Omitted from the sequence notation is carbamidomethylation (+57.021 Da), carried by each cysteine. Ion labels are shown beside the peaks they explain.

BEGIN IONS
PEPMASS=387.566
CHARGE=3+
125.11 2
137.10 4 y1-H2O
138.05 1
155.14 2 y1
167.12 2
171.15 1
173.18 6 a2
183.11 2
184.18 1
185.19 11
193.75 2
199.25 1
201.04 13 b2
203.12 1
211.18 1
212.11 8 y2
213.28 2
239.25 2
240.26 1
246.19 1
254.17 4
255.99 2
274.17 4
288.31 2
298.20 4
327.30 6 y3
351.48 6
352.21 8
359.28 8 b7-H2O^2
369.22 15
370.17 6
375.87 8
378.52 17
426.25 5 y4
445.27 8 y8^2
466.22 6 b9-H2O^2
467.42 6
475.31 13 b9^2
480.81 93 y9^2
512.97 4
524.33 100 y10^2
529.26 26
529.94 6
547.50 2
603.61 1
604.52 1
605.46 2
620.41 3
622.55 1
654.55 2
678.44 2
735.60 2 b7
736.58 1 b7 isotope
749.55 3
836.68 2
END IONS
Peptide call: LSAVK[+8.0142]DIVDGK[+8.0142]
Probability correct: 99%
Lower-ranked matches: none close
Modifications: a heavy SILAC label on K5 and a heavy SILAC label on K11
Monoisotopic mass: 1159.6783 Da
Bonds covered: 7 of 10
Neutral mass: 1159.676 Da
Stretches of unproven order: V4-I7

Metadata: The sample comes from Staphylococcus aureus subsp. aureus str. Newman. Sample conditions: strain: Newman; material: cells; medium: chemically defined medium without methionine; treatment: methionine addition after methionine deprivation; dose: 10 mM methionine. Cleaved with trypsin. Fragment m/z values are accurate only to about 0.5.